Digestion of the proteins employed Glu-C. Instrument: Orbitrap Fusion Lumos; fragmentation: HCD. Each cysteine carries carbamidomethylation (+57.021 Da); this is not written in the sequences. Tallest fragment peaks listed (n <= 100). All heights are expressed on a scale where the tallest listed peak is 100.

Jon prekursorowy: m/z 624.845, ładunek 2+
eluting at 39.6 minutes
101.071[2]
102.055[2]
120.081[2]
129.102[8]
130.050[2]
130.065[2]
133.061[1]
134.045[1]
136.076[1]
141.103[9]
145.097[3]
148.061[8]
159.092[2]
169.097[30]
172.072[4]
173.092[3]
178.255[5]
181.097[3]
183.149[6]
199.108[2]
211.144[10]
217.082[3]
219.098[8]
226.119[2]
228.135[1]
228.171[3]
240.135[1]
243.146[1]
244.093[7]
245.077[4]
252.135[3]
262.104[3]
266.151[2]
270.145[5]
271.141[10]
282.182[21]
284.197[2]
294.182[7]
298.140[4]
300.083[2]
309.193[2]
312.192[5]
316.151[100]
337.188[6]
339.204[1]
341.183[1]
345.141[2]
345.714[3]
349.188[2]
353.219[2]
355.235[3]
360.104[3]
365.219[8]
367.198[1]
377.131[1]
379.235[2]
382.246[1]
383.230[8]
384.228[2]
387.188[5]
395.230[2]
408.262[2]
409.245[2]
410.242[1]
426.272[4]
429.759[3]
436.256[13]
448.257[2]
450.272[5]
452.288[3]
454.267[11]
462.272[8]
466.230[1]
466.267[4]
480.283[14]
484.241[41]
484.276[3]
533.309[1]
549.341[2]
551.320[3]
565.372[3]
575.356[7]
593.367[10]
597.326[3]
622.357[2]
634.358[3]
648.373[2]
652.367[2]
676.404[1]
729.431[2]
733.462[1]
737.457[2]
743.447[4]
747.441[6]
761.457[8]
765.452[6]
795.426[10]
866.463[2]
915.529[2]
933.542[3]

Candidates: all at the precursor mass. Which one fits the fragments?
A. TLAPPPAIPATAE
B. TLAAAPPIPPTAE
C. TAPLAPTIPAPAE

The answer is C. Match counts for b and y ions: 7 for A, 3 for B and 16 for C.

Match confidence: 99%
Fragment ions:
148.061  y1
219.098  y2
316.151  y3
387.188  y4
484.241  y5
597.326  y6
795.426  y8
866.463  y9
173.092  b2
270.145  b3
383.230  b4
454.267  b5
551.320  b6
652.367  b7
765.452  b8
933.542  b10
130.050  y1-H2O
298.140  y3-H2O
466.230  y5-H2O
252.135  b3-H2O
365.219  b4-H2O
436.256  b5-H2O
533.309  b6-H2O
634.358  b7-H2O
747.441  b8-H2O
915.529  b10-H2O
145.097  a2
355.235  a4
426.272  a5
737.457  a8
141.103  internal-AP-CO
169.097  internal-AP
181.097  internal-PT-H2O
183.149  internal-PL-CO
199.108  internal-PT
211.144  internal-PL
240.135  internal-APA
266.151  internal-PAP
282.182  internal-APL
294.182  internal-PTI-H2O
312.192  internal-PTI
337.188  internal-PAPA
353.219  internal-APLA
379.235  internal-PLAP
409.245  internal-PTIP
480.283  internal-PLAPT
593.367  internal-PLAPTI
102.055  immonium E